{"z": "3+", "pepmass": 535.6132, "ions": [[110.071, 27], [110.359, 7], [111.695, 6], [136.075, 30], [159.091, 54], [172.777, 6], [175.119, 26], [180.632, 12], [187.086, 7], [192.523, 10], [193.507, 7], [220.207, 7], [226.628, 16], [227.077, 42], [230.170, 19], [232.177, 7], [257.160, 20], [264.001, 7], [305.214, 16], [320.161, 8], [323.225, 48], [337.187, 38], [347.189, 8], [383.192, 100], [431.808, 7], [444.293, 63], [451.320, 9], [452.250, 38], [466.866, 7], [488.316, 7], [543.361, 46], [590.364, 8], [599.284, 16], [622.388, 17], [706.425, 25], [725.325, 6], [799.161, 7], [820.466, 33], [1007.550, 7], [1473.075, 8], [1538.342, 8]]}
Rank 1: (+304.21)-M(+15.99)M(+15.99)WNYVGIVR
Conf.: 99%
Monoisotopic mass: 1603.8175 Da | Precursor mass error: +0.1 ppm | Cleavages seen: 7 of 9 | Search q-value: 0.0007 | Neutral mass: 1603.818 Da
Marked peaks:
136.075  imm. Y
159.091  imm. W
175.119  y1
257.160  y2-NH3
305.214  whole tag
320.161  internal-YVG
444.293  y4
452.250  b1
543.361  y5
599.284  b2
706.425  y6
820.466  y7

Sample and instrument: Enzyme: trypsin. Instrument used: Orbitrap Exploris 480. The software merged each recognised isotope cluster into one peak at charge 1.